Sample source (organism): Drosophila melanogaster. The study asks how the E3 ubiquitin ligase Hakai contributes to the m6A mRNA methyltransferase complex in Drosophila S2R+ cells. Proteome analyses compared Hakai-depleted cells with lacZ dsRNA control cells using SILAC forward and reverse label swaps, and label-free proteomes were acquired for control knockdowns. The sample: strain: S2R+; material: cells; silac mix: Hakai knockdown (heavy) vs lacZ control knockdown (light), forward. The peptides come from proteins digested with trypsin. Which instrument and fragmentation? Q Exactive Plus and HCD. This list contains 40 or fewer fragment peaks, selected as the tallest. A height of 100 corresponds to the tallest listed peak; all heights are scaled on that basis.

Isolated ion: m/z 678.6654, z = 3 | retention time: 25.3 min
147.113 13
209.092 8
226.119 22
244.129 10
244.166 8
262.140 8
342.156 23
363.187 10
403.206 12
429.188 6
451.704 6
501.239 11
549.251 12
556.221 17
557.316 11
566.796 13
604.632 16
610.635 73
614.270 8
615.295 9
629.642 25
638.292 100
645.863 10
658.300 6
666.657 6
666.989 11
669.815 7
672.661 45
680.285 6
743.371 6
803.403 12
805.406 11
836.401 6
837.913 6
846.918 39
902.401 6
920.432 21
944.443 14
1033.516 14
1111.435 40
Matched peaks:
y1: 147.113
y2-H2O: 244.129
y2: 262.140
b3: 342.156
y3: 363.187
y7^2: 403.206
b4: 429.188
b8^2: 451.704
b9^2: 501.239
y5: 549.251
y10^2: 566.796
y16^3: 610.635
b11^2: 615.295
y17^3: 629.642
p-H2O^3: 672.661
b13^2: 743.371
y14^2: 803.403
y7: 805.406
b15^2: 836.401
y15-H2O^2: 837.913
y15^2: 846.918
b8: 902.401
y8: 920.432
b17^2: 944.443
y9: 1033.516
Rank 1: FGHSSEKEVLDKQGETDK
Estimated probability: 99%
PTMs: none
Explained intensity: 60%
Cleavages seen: 12 of 17
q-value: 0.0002